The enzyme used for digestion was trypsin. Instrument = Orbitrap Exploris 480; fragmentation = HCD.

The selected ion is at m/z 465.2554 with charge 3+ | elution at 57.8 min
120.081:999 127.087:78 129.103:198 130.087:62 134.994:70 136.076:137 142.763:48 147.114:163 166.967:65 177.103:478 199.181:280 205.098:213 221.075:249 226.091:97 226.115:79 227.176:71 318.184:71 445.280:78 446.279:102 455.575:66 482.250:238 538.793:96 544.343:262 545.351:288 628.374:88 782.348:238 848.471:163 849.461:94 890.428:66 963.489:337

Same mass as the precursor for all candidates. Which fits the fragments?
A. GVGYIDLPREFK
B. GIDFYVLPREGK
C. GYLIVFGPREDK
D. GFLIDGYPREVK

Best fit: D
Matched b and y ion counts: 1 for A, 1 for B, 1 for C and 8 for D.

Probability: 0.99
Assigned peaks: {"120.08": "imm(F)", "129.10": "y1-H2O", "130.09": "y1-NH3", "136.08": "imm(Y)", "147.11": "y1", "177.10": "a2", "199.18": "LI-CO internal", "205.10": "b2", "227.18": "LI internal", "318.18": "b3", "482.25": "y8²⁺", "538.79": "y9²⁺", "628.37": "y5", "848.47": "y7", "963.49": "y8"}